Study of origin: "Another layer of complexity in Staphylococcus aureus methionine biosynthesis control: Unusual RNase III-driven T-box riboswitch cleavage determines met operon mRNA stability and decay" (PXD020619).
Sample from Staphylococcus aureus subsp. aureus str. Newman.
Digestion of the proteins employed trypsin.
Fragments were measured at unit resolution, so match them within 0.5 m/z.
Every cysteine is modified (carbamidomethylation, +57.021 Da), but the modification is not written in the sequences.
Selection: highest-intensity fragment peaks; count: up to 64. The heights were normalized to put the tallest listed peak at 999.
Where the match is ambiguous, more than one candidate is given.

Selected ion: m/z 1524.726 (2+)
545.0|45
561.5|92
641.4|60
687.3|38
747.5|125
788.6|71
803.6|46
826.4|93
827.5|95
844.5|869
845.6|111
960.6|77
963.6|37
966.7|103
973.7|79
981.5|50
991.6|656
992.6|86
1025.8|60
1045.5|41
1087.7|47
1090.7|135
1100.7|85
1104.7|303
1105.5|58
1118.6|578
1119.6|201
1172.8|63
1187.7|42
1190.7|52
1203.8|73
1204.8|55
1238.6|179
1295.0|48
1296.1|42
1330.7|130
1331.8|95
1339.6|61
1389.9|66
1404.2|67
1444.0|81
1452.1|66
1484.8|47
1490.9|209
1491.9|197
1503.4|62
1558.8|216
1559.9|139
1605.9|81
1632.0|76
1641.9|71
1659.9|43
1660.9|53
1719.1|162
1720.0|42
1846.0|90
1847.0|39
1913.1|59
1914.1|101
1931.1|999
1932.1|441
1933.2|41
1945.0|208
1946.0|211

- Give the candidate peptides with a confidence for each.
  IEESDMYLHPDLDTWVIFPWTAGQGK (confidence 99%)

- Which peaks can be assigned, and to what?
  561.5 is y6 | 747.5 is y7 | 844.5 is y8 | 991.6 is y9 | 1104.7 is y10 | 1203.8 is y11 | 1389.9 is y12 | 1490.9 is y13 | 1605.9 is y14 | 803.6 is y14^2 | 1719.1 is y15 | 1931.1 is y17 | 1172.8 is y20^2 | 1238.6 is y21^2 | 981.5 is b8 | 1118.6 is b9 | 1330.7 is b11 | 1558.8 is b13 | 1659.9 is b14 | 1846.0 is b15 | 1945.0 is b16 | 826.4 is y8-H2O | 827.5 is y8-NH3 | 1087.7 is y10-NH3 | 1913.1 is y17-H2O | 1914.1 is y17-NH3 | 687.3 is b6-H2O | 963.6 is b8-H2O | 1100.7 is b9-H2O | 1641.9 is b14-H2O | 1090.7 is a9 | 1187.7 is a10 | 845.6 is y8 iso1 | 992.6 is y9 iso1 | 1105.5 is y10 iso1 | 1119.6 is b9 iso1 | 1204.8 is y11 iso1 | 1331.8 is b11 iso1 | 1491.9 is y13 iso1 | 1559.9 is b13 iso1 | 1660.9 is b14 iso1 | 1720.0 is y15 iso1 | 1847.0 is b15 iso1 | 1932.1 is y17 iso1 | 1946.0 is b16 iso1